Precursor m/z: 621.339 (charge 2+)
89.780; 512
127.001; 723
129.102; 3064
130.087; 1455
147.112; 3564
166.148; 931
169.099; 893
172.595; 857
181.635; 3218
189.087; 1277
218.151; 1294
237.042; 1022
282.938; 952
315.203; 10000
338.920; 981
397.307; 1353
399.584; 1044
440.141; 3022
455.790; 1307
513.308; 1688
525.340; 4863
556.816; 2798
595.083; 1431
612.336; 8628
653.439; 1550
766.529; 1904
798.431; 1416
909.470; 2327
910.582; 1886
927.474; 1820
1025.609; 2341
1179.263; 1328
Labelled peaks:
mz,ion
147.112,y1
218.151,y2
315.203,y3
525.340,y5
653.439,y6
766.529,y7
910.582,y9
455.790,y9^2+
1025.609,y10
513.308,y10^2+
556.816,y11^2+
927.474,b9
129.102,y1-H2O
130.087,y1-NH3
909.470,b9-H2O
189.087,a2
612.336,precursor-H2O^2+
169.099,int(PA)
Best hit: ESDGSLKPLPAK - 99%
Modified residues: none | Elemental formula: C54H92N14O19 | Backbone bonds with an ion: 9 of 11 | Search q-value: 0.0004 | Measured neutral mass: 1240.663 Da

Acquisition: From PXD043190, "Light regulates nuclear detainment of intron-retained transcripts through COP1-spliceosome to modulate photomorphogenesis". Derived from Arabidopsis thaliana. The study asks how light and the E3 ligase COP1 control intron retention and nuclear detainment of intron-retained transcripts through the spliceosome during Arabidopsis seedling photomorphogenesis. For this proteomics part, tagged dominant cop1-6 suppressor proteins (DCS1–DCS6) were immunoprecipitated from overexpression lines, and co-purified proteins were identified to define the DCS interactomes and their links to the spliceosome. Cleaved with trypsin. MS/MS on Orbitrap Fusion, fragmentation by HCD.